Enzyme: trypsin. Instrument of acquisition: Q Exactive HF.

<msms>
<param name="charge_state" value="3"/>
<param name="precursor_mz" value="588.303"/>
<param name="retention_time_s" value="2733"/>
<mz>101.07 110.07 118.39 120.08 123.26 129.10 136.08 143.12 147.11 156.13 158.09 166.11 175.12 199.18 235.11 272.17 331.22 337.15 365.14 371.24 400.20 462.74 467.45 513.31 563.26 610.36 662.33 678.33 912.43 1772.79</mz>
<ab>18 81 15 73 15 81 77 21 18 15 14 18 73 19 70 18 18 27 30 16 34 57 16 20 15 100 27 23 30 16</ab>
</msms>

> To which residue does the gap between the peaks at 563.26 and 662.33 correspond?
The gap comes to 99.07. The residue that fits is valine (V), residue mass 99.07.

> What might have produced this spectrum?
- VHYYVFTDQPAAVPR (confidence 0.99)

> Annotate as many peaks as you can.
175.12 -> y1, 272.17 -> y2, 371.24 -> y3, 513.31 -> y5, 610.36 -> y6, 400.20 -> b3, 563.26 -> b4, 662.33 -> b5, 158.09 -> y1-NH3, 101.07 -> imm. Q, 110.07 -> imm. H, 120.08 -> imm. F, 136.08 -> imm. Y

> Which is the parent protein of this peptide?
Histo-blood group ABO system transferase (ABO, P16442), residues 147 to 161.